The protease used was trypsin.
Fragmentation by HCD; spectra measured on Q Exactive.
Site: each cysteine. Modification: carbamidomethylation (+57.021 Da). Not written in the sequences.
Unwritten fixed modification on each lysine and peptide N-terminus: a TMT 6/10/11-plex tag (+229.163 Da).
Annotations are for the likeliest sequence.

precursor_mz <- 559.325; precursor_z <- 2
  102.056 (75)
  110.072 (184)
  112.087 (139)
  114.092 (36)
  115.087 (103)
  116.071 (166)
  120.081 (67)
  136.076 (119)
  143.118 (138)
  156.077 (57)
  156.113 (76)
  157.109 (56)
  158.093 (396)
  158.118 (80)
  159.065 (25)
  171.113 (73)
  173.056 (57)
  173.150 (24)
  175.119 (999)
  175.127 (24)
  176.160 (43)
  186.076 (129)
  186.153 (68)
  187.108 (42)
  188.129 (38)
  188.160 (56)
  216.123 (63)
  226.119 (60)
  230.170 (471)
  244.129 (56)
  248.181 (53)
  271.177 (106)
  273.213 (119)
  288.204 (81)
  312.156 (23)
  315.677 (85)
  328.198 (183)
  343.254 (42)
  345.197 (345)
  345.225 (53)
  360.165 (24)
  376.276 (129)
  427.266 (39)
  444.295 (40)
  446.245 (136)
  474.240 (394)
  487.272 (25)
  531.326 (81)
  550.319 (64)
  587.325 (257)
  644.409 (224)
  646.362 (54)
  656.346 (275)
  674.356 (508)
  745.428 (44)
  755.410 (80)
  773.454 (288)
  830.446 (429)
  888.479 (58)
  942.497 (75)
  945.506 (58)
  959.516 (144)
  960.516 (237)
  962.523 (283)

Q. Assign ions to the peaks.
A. 175.119 = y1; 288.204 = y2; 345.225 = y3; 444.295 = y4; 531.326 = y5; 644.409 = y6; 773.454 = y7; 345.197 = b1; 474.240 = b2; 587.325 = b3; 674.356 = b4; 830.446 = b6; 157.109 = y1-H2O; 158.093 = y1-NH3; 271.177 = y2-NH3; 328.198 = y3-NH3; 427.266 = y4-NH3; 656.346 = b4-H2O; 755.410 = b5-H2O; 446.245 = a2; 646.362 = a4; 550.319 = prec-H2O²⁺; 143.118 = internal GL-CO; 171.113 = internal GL; 187.108 = internal SV; 226.119 = internal SVG-H2O; 244.129 = internal SVG; 102.056 = imm(E); 112.087 = imm(R-NH3); 230.170 = whole tag

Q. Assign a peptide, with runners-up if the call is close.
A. DELSVGLR
Probability: 0.99
Also possible: none close

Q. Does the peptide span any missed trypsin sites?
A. None present.

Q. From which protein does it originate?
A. Unconventional myosin-XVIIIa (Myo18a, A0A4Y5WWJ7), residues 166 to 173.

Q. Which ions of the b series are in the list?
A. b1, b2, b3, b4 and b6.

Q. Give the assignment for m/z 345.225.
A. The ion y3 accounts for m/z 345.225: the last 3 residues (GLR), charge 1+.